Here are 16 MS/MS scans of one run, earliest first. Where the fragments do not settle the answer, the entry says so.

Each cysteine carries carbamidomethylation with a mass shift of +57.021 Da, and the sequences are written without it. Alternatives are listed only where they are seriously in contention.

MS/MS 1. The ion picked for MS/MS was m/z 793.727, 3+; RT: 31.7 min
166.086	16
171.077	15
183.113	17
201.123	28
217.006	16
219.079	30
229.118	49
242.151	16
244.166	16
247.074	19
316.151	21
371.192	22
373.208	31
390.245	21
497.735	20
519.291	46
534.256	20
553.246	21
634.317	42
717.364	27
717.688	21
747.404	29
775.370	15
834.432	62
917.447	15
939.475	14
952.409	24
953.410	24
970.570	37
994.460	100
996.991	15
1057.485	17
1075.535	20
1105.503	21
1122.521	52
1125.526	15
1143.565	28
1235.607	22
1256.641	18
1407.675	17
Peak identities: 390.25: y3, 519.29: y4, 634.32: y5, 747.40: y6, 834.43: y7, 994.46: y8, 497.74: y8²⁺, 1122.52: y9, 1235.61: y10, 1407.68: y12, 939.48: y16²⁺, 1075.54: y19²⁺, 229.12: b2, 316.15: b3, 1143.57: b11, 1256.64: b12, 1105.50: y9-NH3, 553.25: y9-NH3²⁺, 201.12: a2, 242.15: LQ internal
Shortlist:
#1 LDSANNDKITALQCSLDESRK via the M+1 peak, confident
Backbone bonds with an ion: 12 of 20 | Residues whose order the peaks leave open: L1-D2, A4-N5, N6-I9, T10-A11, S19-K21

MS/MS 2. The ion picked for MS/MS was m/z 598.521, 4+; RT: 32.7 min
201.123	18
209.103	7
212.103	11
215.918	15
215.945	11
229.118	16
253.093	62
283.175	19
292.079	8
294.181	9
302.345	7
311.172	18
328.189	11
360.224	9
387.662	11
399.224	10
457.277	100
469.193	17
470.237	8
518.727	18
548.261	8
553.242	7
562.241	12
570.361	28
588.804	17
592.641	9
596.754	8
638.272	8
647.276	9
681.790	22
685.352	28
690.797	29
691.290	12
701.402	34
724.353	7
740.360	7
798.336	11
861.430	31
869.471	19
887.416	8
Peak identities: 360.22: y4, 457.28: y5, 570.36: y6, 701.40: y7, 861.43: y8, 253.09: b2, 387.66: b7²⁺, 469.19: b8²⁺, 518.73: b9²⁺, 562.24: b10²⁺, 553.24: b10-H2O²⁺, 596.75: b11-H2O²⁺, 647.28: b12-H2O²⁺, 690.80: b13-H2O²⁺, 212.10: PGG internal, 292.08: MC internal, 311.17: PGGV internal
Shortlist:
#1 HDPEGTHYVSSTSMCMLPGGVK via the M+1 peak, probable
Backbone bonds with an ion: 10 of 21 | Organism: Giardia duodenalis | Residues whose order the peaks leave open: H1-D2, P3-H7, S11-M14, G19-K22

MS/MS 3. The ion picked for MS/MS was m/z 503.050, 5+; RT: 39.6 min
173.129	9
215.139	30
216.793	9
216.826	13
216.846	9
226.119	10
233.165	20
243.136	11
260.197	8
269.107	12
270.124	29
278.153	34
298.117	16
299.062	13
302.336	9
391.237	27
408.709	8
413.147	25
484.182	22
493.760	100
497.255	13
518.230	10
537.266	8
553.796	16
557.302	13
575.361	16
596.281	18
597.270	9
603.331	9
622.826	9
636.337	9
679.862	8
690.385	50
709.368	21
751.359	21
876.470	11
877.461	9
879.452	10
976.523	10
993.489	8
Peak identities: 537.27: y4, 636.34: y5, 751.36: y6, 879.45: y7, 993.49: y8, 497.26: y8²⁺, 553.80: y9²⁺, 603.33: y10²⁺, 243.14: b2, 215.14: a2
Shortlist:
#1 LEGDDEHKFAYVINKDVENFK via the M+1 peak, probable
Backbone bonds with an ion: 8 of 20 | Organism: Giardia duodenalis | Residues whose order the peaks leave open: L1-E2, G3-Y11, E18-K21

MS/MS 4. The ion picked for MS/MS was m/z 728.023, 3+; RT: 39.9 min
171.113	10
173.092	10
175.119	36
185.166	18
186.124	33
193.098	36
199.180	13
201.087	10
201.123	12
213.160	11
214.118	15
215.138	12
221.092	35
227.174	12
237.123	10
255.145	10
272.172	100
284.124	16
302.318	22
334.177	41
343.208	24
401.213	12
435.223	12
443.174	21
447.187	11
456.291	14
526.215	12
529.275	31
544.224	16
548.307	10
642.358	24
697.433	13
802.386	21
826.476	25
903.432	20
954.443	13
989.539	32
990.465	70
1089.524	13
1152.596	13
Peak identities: 175.12: y1, 272.17: y2, 401.21: y3, 529.28: y4, 642.36: y5, 802.39: y6, 903.43: y7, 1089.52: y9, 221.09: b2, 334.18: b3, 548.31: b5, 990.47: b9, 255.15: y2-NH3, 193.10: a2, 199.18: IL-CO internal, 201.12: TV internal, 215.14: LT internal, 227.17: IL internal, 443.17: PTED internal, 544.22: PTEDT internal
Shortlist:
#1 GYILTPTEDTVSTCIQEPR via the M+2 peak, confident
Backbone bonds with an ion: 12 of 18 | Residues whose order the peaks leave open: G1-Y2, L4-T5, P6-D9, V11-S12

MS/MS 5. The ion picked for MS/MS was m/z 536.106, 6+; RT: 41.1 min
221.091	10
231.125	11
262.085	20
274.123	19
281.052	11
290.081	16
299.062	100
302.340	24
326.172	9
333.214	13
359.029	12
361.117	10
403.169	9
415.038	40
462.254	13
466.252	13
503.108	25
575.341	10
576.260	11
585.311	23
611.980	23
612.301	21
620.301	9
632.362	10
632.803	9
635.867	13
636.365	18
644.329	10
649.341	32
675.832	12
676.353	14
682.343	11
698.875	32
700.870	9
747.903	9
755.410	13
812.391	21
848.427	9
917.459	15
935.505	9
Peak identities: 333.21: y3, 462.25: y4, 575.34: y5, 848.43: y8, 675.83: y12²⁺, 812.39: y14²⁺, 917.46: y16²⁺, 611.98: y16³⁺, 274.12: b2, 403.17: b3, 632.80: b11²⁺, 326.17: PDI internal, 361.12: CEA internal
Shortlist:
#1 LCEAALEKHPDIPICIHLDHGDTLESVK via the M+1 peak, probable
Backbone bonds with an ion: 10 of 27 | Residues whose order the peaks leave open: L1-C2, A4-D11, P13-I14, C15-I16, H17-H20, G21-T23, S26-K28

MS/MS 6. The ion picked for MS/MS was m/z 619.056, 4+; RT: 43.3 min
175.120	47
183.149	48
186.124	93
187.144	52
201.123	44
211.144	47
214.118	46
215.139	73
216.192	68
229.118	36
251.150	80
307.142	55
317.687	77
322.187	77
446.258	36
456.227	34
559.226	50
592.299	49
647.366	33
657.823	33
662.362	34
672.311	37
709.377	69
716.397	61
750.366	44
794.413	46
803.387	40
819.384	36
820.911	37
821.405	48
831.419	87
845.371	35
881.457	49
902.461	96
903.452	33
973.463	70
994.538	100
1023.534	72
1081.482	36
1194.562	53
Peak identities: 446.26: y4, 716.40: y7, 831.42: y8, 902.46: y9, 973.46: b8, 592.30: b10²⁺, 657.82: b11²⁺, 750.37: b13²⁺, 821.41: b15²⁺, 214.12: AAA internal, 456.23: PLMN internal
Shortlist:
#1 KHEGSFWTPLMNAAADGNVEAVK via the M+1 peak, probable
Backbone bonds with an ion: 8 of 22 | Residues whose order the peaks leave open: K1-T8, P9-L10, N12-A13, G17-V19, E20-K23

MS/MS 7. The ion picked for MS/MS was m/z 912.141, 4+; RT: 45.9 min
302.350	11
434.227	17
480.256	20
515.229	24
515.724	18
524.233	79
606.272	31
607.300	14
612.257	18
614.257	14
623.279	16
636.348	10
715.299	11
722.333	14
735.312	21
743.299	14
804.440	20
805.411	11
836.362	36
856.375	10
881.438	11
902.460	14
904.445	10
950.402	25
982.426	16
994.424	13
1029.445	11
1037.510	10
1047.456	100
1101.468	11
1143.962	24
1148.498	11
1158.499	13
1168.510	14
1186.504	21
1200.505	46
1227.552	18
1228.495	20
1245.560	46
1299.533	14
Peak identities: 434.23: y4, 606.27: y6, 735.31: y7, 836.36: y8, 950.40: y9, 1047.46: y10, 524.23: y10²⁺, 1148.50: y11, 1245.56: y12, 623.28: y12²⁺, 994.42: y19²⁺, 1186.50: y33³⁺, 607.30: b5, 722.33: b6, 982.43: b8, 1228.50: b10, 1299.53: b11, 1143.96: b21²⁺, 1200.51: b22²⁺, 1029.45: y10-H2O, 515.23: y10-H2O²⁺, 515.72: y10-NH3²⁺, 1227.55: y12-H2O
Shortlist:
#1 SKDLYDMEMDASSALMGSHCGLPTPNTEGDASEK via the M+1 peak, probable
Backbone bonds with an ion: 16 of 33 | Residues whose order the peaks leave open: K2-Y5, M7-E8, M9-D10, S12-L15, M16-G21, G29-D30, A31-K34

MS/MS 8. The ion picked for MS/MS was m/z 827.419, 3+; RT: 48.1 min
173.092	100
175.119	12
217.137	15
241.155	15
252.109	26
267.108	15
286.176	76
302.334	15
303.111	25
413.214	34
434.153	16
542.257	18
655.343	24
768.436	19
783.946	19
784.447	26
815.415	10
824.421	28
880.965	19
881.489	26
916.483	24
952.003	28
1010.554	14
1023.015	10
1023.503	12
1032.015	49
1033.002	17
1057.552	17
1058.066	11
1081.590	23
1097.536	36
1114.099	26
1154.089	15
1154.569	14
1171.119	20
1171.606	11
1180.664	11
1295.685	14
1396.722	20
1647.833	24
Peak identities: 413.21: y3, 542.26: y4, 655.34: y5, 1010.55: y8, 1081.59: y9, 1180.66: y10, 1295.69: y11, 1396.72: y12, 1647.83: y15, 824.42: y15²⁺, 880.97: y16²⁺, 916.48: y17²⁺, 952.00: y18²⁺, 1032.02: y19²⁺, 1097.54: y20²⁺, 173.09: b2, 286.18: b3, 815.42: y15-H2O²⁺, 1023.02: y19-H2O²⁺, 1023.50: y19-NH3²⁺, 252.11: GGH internal, 267.11: EH internal, 303.11: CAA internal, 434.15: MCAA internal
Shortlist:
#1 TALMCAAIGGHTDVAELLLEHEK via the M+1 peak, confident
Backbone bonds with an ion: 15 of 22 | Residues whose order the peaks leave open: T1-A2, G9-H11, E16-L18, H21-K23

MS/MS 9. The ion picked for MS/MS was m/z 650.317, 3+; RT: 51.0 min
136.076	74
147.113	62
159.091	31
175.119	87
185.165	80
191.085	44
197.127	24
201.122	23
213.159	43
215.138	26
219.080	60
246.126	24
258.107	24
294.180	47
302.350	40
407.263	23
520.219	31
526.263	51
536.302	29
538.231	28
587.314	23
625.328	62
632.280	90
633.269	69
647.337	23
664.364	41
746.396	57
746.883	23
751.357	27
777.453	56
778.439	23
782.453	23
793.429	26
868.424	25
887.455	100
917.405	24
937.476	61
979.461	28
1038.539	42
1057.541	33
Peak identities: 147.11: y1, 294.18: y2, 407.26: y3, 536.30: y4, 664.36: y5, 777.45: y6, 937.48: y7, 1038.54: y8, 219.08: b2, 538.23: b5, 647.34: y5-NH3, 520.22: b5-H2O, 587.31: b6-CH4SO, 191.09: a2
Shortlist:
#1 M[Oxidation]AATFIGNSTCIQELFK via the M+2 peak, probable
Backbone bonds with an ion: 10 of 16 | Organism: Giardia duodenalis | Residues whose order the peaks leave open: M1-A2, A3-F5, I6-S9

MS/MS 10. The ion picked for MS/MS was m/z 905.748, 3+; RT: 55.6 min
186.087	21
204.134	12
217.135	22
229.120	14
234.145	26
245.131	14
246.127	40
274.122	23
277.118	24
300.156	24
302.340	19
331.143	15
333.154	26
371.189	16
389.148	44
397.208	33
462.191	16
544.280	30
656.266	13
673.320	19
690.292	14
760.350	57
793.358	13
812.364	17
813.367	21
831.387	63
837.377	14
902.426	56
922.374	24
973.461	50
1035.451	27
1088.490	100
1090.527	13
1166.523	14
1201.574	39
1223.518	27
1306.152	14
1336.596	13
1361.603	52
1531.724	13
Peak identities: 234.15: y2, 397.21: y3, 544.28: y4, 673.32: y5, 760.35: y6, 831.39: y7, 902.43: y8, 973.46: y9, 1088.49: y10, 1201.57: y11, 1361.60: y12, 1531.72: y14, 300.16: b3, 371.19: b4, 922.37: b9, 1035.45: b10, 229.12: ID internal, 246.13: IC-CO internal, 274.12: IC internal, 277.12: EF internal, 331.14: GIC internal, 389.15: CID internal
Shortlist:
#1 AIDACGYNGLM[Oxidation]GICIDAAASEFYSK via the M+2 peak, probable
Backbone bonds with an ion: 16 of 24 | Residues whose order the peaks leave open: A1-D3, C5-G9, G12-I13, S24-K25

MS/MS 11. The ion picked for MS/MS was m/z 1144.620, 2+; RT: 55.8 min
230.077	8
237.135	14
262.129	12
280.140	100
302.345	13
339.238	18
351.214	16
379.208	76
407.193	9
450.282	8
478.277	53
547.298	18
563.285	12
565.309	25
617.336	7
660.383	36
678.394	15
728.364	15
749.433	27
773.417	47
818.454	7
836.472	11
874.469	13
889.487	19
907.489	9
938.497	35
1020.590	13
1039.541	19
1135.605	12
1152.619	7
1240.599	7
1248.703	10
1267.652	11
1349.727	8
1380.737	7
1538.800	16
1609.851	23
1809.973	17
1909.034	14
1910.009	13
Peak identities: 728.36: y6, 938.50: y8, 1039.54: y9, 1152.62: y10, 1267.65: y11, 1380.74: y12, 1538.80: y14, 1609.85: y15, 1809.97: y17, 1909.03: y18, 280.14: b3, 379.21: b4, 478.28: b5, 565.31: b6, 678.39: b7, 749.43: b8, 836.47: b9, 907.49: b10, 1020.59: b11, 1135.61: b12, 1248.70: b13, 1349.73: b14, 262.13: b3-H2O, 547.30: b6-H2O, 660.38: b7-H2O, 818.45: b9-H2O, 889.49: b10-H2O, 351.21: a4, 450.28: a5, 237.14: HV internal, 339.24: PLK internal, 407.19: KYD internal
Shortlist:
#1 AAHVVSIASAIDITPLKYDGVF via the M+1 peak, confident
Backbone bonds with an ion: 13 of 21 | Residues whose order the peaks leave open: A1-H3, P15-L16, K17-F22

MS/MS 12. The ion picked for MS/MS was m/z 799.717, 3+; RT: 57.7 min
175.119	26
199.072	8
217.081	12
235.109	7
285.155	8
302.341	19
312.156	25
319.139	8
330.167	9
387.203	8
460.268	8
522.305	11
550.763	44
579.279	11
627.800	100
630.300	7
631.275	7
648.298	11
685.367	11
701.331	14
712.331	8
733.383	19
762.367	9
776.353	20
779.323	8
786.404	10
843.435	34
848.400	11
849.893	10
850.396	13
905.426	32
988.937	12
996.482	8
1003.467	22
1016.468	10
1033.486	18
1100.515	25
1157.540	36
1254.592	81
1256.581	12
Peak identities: 175.12: y1, 522.31: y4, 685.37: y5, 843.44: y7, 1003.47: y8, 1100.52: y9, 550.76: y9²⁺, 1157.54: y10, 579.28: y10²⁺, 1254.59: y11, 627.80: y11²⁺, 701.33: y12²⁺, 217.08: b2, 330.17: b3, 648.30: b6, 199.07: b2-H2O, 312.16: b3-H2O, 631.28: b6-NH3, 235.11: YA internal, 285.16: NGI internal, 319.14: FNG internal
Shortlist:
#1 DTIFNGIYAFPGPCGTYFVTR via the M+1 peak, possible
#2 DTIFN[Deamidated]GIYAFPGPCGTYFVTR, unlikely

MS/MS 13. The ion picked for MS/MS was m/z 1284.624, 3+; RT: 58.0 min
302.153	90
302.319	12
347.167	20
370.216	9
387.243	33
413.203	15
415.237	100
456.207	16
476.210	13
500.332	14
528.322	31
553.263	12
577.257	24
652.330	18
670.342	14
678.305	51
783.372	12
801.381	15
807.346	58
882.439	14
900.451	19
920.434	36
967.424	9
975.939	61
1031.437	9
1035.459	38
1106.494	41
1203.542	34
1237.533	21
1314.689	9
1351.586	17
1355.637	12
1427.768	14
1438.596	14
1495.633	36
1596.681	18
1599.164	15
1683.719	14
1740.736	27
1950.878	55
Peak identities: 347.17: y3, 476.21: y4, 577.26: y5, 678.31: y6, 807.35: y7, 920.43: y8, 1035.46: y9, 1106.49: y10, 1237.53: y11, 1351.59: y12, 1495.63: y14, 1596.68: y15, 1683.72: y16, 1740.74: y17, 1950.88: y19, 975.94: y19²⁺, 1203.54: y24²⁺, 302.15: b3, 415.24: b4, 528.32: b5, 967.42: y19-NH3²⁺, 387.24: a4, 413.20: PTVD internal
Shortlist:
#1 GMLIIPTVDGTVM[Oxidation]VGPTAEPLGSTGSNMADIETTEDGR via the M+3 peak, probable
Backbone bonds with an ion: 19 of 37 | Residues whose order the peaks leave open: G1-L3, P6-V14, G15-E19, P20-L21, G25-S26, D36-R38

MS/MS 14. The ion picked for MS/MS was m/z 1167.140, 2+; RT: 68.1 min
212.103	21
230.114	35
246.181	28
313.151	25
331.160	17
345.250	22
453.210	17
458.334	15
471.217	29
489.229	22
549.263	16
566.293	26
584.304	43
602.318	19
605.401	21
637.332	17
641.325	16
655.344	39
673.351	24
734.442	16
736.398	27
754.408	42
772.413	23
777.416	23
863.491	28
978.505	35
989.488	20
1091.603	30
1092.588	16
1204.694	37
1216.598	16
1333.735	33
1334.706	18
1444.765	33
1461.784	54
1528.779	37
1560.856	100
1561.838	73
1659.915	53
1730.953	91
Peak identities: 246.18: y2, 345.25: y3, 458.33: y4, 605.40: y5, 734.44: y6, 863.49: y7, 978.51: y8, 1091.60: y9, 1204.69: y10, 1333.74: y11, 1461.78: y12, 1560.86: y13, 1659.92: y14, 1730.95: y15, 489.23: b5, 602.32: b6, 673.35: b7, 772.41: b8, 1444.77: y12-NH3, 471.22: b5-H2O, 584.30: b6-H2O, 655.34: b7-H2O, 754.41: b8-H2O, 212.10: TQ-H2O internal, 230.11: TQ internal, 313.15: TTQ-H2O internal, 331.16: TTQ internal
Shortlist:
#1 GTTQTIAVVQEIIDEEFLVVK via the M+1 peak, confident
Backbone bonds with an ion: 15 of 20 | Organism: Giardia duodenalis | Residues whose order the peaks leave open: G1-T5, V20-K21

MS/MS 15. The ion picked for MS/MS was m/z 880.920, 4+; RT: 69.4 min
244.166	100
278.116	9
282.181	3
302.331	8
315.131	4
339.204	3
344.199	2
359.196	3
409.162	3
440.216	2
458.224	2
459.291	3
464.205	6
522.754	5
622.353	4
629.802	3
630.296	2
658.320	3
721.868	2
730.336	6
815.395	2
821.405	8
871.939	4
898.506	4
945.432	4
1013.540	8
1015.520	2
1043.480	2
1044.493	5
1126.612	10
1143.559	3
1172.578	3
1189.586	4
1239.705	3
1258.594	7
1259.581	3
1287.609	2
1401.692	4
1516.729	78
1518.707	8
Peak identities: 278.12: y2, 464.21: y3, 730.34: b6, 945.43: b8, 1044.49: b9, 522.75: b9²⁺, 1143.56: b10, 1258.59: b11, 629.80: b11²⁺, 721.87: b13²⁺, 821.41: b15²⁺, 1043.48: y9-NH3
Shortlist:
#1 HFNMTVTNVVDIAQAMLAQNSSSPSPALMWMQ via the M+1 peak, probable
Backbone bonds with an ion: 9 of 31 | Residues whose order the peaks leave open: H1-V6, T7-N8, I12-A13, Q14-A15, M16-M29, M31-Q32

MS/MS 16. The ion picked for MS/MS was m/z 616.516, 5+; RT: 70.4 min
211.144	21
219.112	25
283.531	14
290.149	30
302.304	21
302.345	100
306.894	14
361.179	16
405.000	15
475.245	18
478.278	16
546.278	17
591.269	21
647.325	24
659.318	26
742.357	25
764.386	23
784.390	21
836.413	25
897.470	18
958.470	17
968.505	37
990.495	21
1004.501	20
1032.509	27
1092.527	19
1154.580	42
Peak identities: 475.25: y3, 546.28: y4, 647.33: y5, 784.39: y6, 897.47: y7, 968.51: y8, 1154.58: y9, 659.32: y10²⁺, 764.39: y12²⁺, 836.41: y14²⁺, 591.27: b6, 1032.51: b10-H2O, 211.14: PL internal, 219.11: AF internal, 290.15: AFA internal
Shortlist:
#1 VAGMTMIQAFAALTSGPLYWALHTAHYR via the M+1 peak, probable
Backbone bonds with an ion: 11 of 27 | Residues whose order the peaks leave open: V1-M6, I7-T14, S15-G16, P17-L18, H26-R28

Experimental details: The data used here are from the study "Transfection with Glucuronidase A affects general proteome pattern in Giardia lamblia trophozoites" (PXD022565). Species sampled: Giardia duodenalis assemblage B. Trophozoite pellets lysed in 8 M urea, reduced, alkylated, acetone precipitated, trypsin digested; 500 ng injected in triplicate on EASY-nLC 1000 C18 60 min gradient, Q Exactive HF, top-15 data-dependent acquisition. Sample conditions: strain: WBC6; material: trophozoites; genotype: wild type (untransfected); medium: modified TYI-S-33. Protein digestion was performed with trypsin. Spectra from Q Exactive HF, fragmentation method HCD.